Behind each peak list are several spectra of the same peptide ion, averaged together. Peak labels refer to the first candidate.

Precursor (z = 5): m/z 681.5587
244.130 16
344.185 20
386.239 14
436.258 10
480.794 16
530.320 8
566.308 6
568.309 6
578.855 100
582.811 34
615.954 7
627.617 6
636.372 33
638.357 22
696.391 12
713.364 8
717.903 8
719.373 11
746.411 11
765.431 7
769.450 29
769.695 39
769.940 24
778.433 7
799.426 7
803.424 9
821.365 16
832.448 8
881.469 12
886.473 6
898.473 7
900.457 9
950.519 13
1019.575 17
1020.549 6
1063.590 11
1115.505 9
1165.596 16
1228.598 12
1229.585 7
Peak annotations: 386.239 -> y10+++, 480.794 -> y8++, 530.320 -> y9++, 578.855 -> y10++, 636.372 -> y11++, 713.364 -> b6, 717.903 -> y12++, 746.411 -> y13++, 803.424 -> y14++, 1115.505 -> b10, 1228.598 -> b11, 1229.585 -> b11 13C
Interpretation: GYEIHISDEALKLLSENGYDPVYGARPLKR [90%]
Modifications: none
Formula: C153H239N41O47
Monoisotopic mass: 3402.7572 Da
Share of listed intensity explained: 38%
Species: Escherichia coli
Order taken from the database: G1-I6, S7-A10, K12-E16, Y23-R30

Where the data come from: Organism: Escherichia coli. Precursor fragmentation: HCD.